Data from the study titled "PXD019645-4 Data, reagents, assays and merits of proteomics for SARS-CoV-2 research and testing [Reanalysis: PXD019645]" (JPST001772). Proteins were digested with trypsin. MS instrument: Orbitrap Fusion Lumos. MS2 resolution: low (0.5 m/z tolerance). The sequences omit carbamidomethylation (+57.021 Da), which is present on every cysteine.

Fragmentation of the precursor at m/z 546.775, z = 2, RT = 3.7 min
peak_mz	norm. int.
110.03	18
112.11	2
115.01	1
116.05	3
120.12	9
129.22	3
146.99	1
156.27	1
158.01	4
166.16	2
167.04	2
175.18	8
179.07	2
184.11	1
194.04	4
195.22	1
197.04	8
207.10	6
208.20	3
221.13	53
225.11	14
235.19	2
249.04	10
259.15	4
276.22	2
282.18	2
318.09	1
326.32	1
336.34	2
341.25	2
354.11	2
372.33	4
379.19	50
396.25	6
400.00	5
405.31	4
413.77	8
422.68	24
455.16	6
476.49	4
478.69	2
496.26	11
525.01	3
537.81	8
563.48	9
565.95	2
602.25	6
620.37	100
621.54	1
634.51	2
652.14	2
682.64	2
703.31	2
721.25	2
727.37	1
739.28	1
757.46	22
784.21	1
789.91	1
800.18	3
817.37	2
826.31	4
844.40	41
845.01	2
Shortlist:
1. TFSHGSSLTR [0.99]
PTMs: none
Calculated monoisotopic mass: 1091.5360 Da
Measured neutral mass: 1091.535 Da
Residues whose order the peaks leave open: S6-L8
Fragment annotation: y1 at 175.18 | y2 at 276.22 | y5 at 563.48 | y6 at 620.37 | y7 at 757.46 | y7^2+ at 379.19 | y8 at 844.40 | y8^2+ at 422.68 | y9^2+ at 496.26 | b2 at 249.04 | b3 at 336.34 | b8 at 817.37 | y2-NH3 at 259.15 | y3-NH3 at 372.33 | y8-H2O^2+ at 413.77 | b4-H2O at 455.16 | a2 at 221.13 | precursor-H2O^2+ at 537.81 | immonium H at 110.03 | immonium F at 120.12 | y6 13C at 621.54